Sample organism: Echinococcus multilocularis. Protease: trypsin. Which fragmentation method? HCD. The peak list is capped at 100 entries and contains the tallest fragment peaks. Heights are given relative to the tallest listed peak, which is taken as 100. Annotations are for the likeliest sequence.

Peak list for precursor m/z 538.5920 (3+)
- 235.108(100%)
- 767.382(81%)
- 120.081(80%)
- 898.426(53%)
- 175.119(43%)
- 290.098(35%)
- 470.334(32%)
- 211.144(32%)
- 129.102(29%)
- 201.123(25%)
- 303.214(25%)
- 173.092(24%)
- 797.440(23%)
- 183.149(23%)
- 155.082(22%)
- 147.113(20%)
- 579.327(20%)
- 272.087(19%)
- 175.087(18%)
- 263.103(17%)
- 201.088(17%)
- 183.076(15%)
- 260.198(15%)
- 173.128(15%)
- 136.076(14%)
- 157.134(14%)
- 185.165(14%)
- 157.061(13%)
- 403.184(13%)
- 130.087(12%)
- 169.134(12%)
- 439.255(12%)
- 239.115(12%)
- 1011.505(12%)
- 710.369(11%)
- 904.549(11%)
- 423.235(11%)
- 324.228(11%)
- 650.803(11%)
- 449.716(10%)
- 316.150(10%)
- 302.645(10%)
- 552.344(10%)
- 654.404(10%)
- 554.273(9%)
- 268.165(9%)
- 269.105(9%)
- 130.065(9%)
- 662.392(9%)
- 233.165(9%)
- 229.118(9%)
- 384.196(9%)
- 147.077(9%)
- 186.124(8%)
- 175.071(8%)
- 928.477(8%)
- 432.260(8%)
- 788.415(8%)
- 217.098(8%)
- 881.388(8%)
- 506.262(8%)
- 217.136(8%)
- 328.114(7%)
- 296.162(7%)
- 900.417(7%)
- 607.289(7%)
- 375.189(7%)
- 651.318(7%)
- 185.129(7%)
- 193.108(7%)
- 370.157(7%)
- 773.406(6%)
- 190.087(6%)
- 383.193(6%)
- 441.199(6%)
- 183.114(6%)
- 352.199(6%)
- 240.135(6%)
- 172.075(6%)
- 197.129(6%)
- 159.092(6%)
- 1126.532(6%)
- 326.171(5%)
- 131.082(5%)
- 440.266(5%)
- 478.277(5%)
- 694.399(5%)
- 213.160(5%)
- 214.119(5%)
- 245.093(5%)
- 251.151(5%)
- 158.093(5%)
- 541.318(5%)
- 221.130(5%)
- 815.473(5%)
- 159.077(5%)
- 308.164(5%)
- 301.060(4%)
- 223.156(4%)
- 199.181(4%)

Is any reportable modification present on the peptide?
No.

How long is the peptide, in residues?
14 residues in total.

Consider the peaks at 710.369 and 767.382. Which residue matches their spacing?
Measured gap 57.013 versus residue mass 57.021: a match to glycine (G).

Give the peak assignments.
- 175.119: y1+ +R
- 303.214: y2+ +K
- 432.260: y3+ +E
- 579.327: y4+ +F
- 710.369: y5+ +M
- 767.382: y6+ +G
- 384.196: y6++
- 898.426: y7+ +M
- 449.716: y7++
- 1011.505: y8+ +L
- 506.262: y8++
- 1126.532: y9+ +D
- 607.289: y10++ +S
- 650.803: y11++ +S
- 201.088: b2+ +EA
- 158.093: y1-NH3+
- 375.189: y6-H2O++
- 881.388: y7-NH3+
- 441.199: y7-NH3++
- 183.076: b2-H2O+
- 296.162: b3-H2O+
- 383.193: b4-H2O+
- 173.092: a2+
- 272.087: int(SSD-H2O)
- 290.098: int(SSD)
- 316.150: int(SDL)
- 403.184: int(LSSD)
- 120.081: Imm-F

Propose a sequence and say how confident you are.
EALSSDLMGMFEKR
Reliability: 99%

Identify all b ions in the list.
b2.